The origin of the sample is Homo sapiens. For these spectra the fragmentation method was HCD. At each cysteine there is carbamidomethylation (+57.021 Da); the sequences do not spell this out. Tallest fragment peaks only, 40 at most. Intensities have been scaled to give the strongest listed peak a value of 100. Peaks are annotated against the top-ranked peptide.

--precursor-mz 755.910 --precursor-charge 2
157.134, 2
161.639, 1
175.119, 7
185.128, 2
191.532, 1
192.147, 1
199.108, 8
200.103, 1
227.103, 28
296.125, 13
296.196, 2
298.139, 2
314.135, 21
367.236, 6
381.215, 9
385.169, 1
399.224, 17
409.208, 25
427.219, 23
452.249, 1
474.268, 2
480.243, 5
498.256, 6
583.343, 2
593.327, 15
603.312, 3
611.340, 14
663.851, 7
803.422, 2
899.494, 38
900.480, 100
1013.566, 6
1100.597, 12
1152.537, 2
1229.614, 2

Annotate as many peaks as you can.
y8 900.480 | int(PE) 227.103 | int(PESI) 427.219 | int(PES) 314.135 | b6-H2O 593.327 | b6 611.340 | int(PES-H2O) 296.125 | y10 1100.597 | int(PE-CO) 199.108 | y12^2 663.851 | y1 175.119 | b5 498.256 | y9 1013.566 | b5-H2O 480.243 | y5 603.312 | a6 583.343 | a2 157.134 | y7 803.422 | y4 474.268 | b2 185.128 | int(APE) 298.139

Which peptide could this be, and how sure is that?
IAPESIPSLEALN[+0.9840]R
Match confidence: 99%
Alternatives: none

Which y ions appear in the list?
y1, y4, y5, y7, y8, y9, y10 and y12.